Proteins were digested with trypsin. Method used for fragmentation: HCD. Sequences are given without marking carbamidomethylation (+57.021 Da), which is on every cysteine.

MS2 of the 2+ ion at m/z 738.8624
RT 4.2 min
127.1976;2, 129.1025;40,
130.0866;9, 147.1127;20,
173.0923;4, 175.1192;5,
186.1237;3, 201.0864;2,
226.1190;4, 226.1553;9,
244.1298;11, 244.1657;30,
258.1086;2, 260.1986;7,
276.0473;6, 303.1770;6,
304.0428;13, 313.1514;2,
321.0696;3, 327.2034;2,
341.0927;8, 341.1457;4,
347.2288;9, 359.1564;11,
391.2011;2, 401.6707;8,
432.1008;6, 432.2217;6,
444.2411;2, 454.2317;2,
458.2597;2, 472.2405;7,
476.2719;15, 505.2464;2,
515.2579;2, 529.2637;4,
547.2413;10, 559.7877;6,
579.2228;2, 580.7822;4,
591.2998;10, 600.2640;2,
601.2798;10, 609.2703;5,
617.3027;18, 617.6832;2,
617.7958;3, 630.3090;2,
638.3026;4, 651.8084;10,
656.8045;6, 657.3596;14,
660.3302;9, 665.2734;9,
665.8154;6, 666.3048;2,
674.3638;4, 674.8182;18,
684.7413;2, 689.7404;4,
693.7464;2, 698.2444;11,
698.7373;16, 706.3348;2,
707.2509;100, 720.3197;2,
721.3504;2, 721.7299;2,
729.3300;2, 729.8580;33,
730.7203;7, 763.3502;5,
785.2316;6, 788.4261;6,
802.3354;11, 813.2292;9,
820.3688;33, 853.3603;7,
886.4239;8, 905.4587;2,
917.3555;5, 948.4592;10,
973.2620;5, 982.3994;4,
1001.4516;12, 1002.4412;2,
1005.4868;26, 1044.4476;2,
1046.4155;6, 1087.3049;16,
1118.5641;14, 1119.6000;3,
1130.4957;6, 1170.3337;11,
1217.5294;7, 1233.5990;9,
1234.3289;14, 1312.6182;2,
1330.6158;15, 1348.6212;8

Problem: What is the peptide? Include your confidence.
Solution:
- KDDLGKGGDDESLK 0.99

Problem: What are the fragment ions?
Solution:
- y1-18, 129.10
- y1-17, 130.09
- y1, 147.11
- internal GK, 186.12
- b2-18, 226.12
- b2, 244.13
- y2, 260.20
- b3-18, 341.15
- y3, 347.23
- b3, 359.16
- b4-18, 454.23
- y4-18, 458.26
- b4, 472.24
- y4, 476.27
- b5, 529.26
- y11(2+), 559.79
- y5, 591.30
- b12-18(2+), 600.26
- b12(2+), 609.27
- y12(2+), 617.30
- b13-18(2+), 656.80
- b6, 657.36
- b13(2+), 665.82
- y13-17(2+), 666.30
- y13(2+), 674.82
- y6, 706.33
- prec-18(2+), 729.86
- y7, 763.35
- y8, 820.37
- b9, 886.42
- y9, 948.46
- b10, 1001.45
- y10, 1005.49
- y11, 1118.56
- b11, 1130.50
- b12, 1217.53
- y12, 1233.60
- b13-18, 1312.62
- b13, 1330.62
- y13, 1348.62

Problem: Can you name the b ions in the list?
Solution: b2, b3, b4, b5, b6, b9, b10, b11, b12 and b13.

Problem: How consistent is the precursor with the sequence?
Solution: The error is -0.1 ppm, given a calculated m/z of 738.8625.

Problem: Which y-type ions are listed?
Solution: y1, y2, y3, y4, y5, y6, y7, y8, y9, y10, y11, y12 and y13.

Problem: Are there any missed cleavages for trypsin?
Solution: 2, on the C-terminal side of K1 and K6.